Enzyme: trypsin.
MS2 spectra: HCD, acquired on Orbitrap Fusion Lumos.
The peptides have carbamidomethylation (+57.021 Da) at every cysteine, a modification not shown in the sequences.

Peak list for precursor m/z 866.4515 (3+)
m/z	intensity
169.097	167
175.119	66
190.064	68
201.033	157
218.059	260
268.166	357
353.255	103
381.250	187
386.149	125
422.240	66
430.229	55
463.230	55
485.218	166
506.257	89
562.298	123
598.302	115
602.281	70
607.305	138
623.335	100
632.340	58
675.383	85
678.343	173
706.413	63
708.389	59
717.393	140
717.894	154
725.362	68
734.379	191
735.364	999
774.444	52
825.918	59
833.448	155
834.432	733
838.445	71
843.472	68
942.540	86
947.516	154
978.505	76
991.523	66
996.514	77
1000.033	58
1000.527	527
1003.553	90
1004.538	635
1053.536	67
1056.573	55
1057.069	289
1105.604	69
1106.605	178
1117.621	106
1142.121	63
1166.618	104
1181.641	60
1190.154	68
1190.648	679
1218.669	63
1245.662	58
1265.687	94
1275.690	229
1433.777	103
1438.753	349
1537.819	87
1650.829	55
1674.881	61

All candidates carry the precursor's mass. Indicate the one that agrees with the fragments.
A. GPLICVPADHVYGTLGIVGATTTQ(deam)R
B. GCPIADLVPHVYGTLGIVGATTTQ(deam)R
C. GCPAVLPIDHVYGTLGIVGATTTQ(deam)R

C, namely GCPAVLPIDHVYGTLGIVGATTTQ(deam)R.

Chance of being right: 0.95
Fragment matches:
| m/z | ion |
|---|---|
| 169.097 | int(PA) |
| 175.119 | y1 |
| 190.064 | a2 |
| 218.059 | b2 |
| 268.166 | int(PAV) |
| 381.250 | int(PAVL) |
| 386.149 | b4 |
| 463.230 | int(PIDH) |
| 485.218 | b5 |
| 506.257 | y4 |
| 562.298 | int(PIDHV) |
| 598.302 | b6 |
| 607.305 | y5 |
| 678.343 | y6 |
| 725.362 | int(PIDHVY) |
| 735.364 | y7 |
| 825.918 | b16^2 |
| 834.432 | y8 |
| 947.516 | y9 |
| 991.523 | y19-H2O^2 |
| 1000.527 | y19^2 |
| 1004.538 | y10 |
| 1057.069 | y20^2 |
| 1106.605 | y21^2 |
| 1117.621 | y11 |
| 1142.121 | y22^2 |
| 1181.641 | y23-H2O^2 |
| 1190.648 | y23^2 |
| 1218.669 | y12 |
| 1275.690 | y13 |
| 1438.753 | y14 |
| 1537.819 | y15 |
| 1650.829 | b16 |
| 1674.881 | y16 |